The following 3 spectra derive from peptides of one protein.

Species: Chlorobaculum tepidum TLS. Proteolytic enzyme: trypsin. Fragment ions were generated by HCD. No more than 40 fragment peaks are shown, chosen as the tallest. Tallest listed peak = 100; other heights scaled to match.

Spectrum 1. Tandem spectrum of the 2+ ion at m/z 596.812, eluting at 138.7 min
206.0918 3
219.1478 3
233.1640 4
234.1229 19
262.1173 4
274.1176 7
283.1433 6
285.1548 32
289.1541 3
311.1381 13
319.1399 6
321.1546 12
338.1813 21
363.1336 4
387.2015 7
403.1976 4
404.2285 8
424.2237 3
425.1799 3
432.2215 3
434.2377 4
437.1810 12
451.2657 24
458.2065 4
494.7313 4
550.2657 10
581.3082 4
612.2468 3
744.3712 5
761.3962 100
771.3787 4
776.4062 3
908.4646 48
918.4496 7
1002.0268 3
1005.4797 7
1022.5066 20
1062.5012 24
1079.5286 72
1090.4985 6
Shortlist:
1. LGNFYFIYR, 99%
What each peak is: 338.18 y(2) +YR, 451.27 y(3) +I, 761.40 y(5) +YF, 908.46 y(6) +F, 1022.51 y(7) +N, 1079.53 y(8) +G, 285.15 b(3) +LGN, 432.22 b(4) +F, 321.15 y(2)-NH3, 434.24 y(3)-NH3, 581.31 y(4)-NH3, 744.37 y(5)-NH3, 1005.48 y(7)-NH3, 1062.50 y(8)-NH3, 404.23 a(4), 234.12 int NF-CO, 262.12 int NF, 283.14 int FY-CO, 311.14 int FY, 319.14 int GNF, 424.22 int YFI, 425.18 int NFY, 458.21 int FYF

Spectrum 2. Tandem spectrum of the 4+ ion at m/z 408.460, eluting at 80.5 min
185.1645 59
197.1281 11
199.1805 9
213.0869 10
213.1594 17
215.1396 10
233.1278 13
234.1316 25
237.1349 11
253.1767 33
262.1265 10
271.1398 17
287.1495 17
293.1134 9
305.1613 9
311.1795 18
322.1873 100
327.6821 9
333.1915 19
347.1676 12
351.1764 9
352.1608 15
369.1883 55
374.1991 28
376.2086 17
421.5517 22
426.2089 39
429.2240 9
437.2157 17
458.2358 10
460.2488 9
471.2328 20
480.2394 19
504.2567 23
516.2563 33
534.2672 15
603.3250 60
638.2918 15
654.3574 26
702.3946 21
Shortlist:
1. RPDFRPDGRPDFR, 99%
What each peak is: 322.19 y(2) +FR, 437.22 y(3) +D, 534.27 y(4) +P, 374.20 y(6)++ +GR, 480.24 y(8)++ +PD, 421.55 y(10)+++ +FR, 369.19 b(3) +RPD, 516.26 b(4) +F, 471.23 b(8)++, 305.16 y(2)-NH3, 237.13 b(2)-NH3, 351.18 b(3)-H2O, 352.16 b(3)-NH3, 213.09 int PD, 426.21 int RPDG, 638.29 int PDGRPD

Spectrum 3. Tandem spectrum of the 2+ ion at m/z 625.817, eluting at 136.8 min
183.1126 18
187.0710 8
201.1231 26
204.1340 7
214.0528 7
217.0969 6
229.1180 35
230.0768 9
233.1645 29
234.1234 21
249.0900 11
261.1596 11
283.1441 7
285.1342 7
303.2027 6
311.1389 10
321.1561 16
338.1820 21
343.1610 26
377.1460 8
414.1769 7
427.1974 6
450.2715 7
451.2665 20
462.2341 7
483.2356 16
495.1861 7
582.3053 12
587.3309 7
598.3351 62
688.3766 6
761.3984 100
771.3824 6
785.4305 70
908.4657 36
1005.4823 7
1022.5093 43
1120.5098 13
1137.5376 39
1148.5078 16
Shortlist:
1. LDNFYFIYR, 99%
What each peak is: 338.18 y(2) +YR, 451.27 y(3) +I, 598.34 y(4) +F, 761.40 y(5) +Y, 908.47 y(6) +F, 1022.51 y(7) +N, 1137.54 y(8) +D, 229.12 b(2) +LD, 343.16 b(3) +N, 321.16 y(2)-NH3, 1005.48 y(7)-NH3, 1120.51 y(8)-NH3, 201.12 a(2), 230.08 int DN, 283.14 int FY-CO, 311.14 int FY, 377.15 int DNF
Probable second peptide in the scan: LFTM(ox)LGENGIPTHFVGK [z=3] - 204.13 y(2), 261.16 b(2), 303.20 y(3), 450.27 y(4), 587.33 y(5), 688.38 y(6), 785.43 y(7)

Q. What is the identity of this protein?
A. Uncharacterized protein (CT1305, Q8KCV5).

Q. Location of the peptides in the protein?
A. LGNFYFIYR (112-120), LDNFYFIYR (216-224), RPDFRPDGRPDFR (293-305).

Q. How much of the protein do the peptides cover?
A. 7%, that is 31 of 461 residues.